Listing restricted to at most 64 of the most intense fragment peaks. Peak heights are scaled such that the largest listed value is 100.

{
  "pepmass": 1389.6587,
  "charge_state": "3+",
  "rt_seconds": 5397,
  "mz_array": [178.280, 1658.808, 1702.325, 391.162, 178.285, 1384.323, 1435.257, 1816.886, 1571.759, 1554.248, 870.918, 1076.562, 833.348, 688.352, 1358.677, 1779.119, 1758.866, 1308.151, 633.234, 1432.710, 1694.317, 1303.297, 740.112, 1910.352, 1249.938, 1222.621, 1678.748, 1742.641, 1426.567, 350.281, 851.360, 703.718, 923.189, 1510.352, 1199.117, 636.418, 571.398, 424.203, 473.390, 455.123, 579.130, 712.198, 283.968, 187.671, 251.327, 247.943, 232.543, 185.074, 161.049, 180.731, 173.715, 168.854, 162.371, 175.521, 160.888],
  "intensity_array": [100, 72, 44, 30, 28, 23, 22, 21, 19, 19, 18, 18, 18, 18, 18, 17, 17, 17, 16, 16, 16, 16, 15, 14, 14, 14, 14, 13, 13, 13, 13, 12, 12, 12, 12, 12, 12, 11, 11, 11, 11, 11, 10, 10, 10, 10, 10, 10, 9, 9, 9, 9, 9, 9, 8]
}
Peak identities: 688.352 (y6) | 1076.562 (y9 +PKY) | 870.918 (y15²⁺) | 1702.325 (y30²⁺) | 1758.866 (y31²⁺ +I) | 851.360 (b7) | 1358.677 (y12-NH3) | 633.234 (b5-H2O) | 833.348 (b7-H2O) | 391.162 (FQD internal)
Rank 1: EMFQDISPIEDFTGNLSLEFIDYSLGEPKYPVEESK
Assignment confidence: 60%
Alternatives: other (prob. 40%)
Observed mass: 4165.954 Da

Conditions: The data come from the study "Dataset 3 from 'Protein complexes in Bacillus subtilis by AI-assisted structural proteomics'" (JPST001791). Derived from Bacillus subtilis subsp. subtilis str. 168. Conditions of this sample: strain: 168; material: cells, soluble proteome; treatment: in-cell crosslinking with DSSO; extract: crosslinked peptides enriched by cation exchange and size exclusion chromatography. Digestion protease: trypsin. The instrument was Orbitrap Fusion Lumos.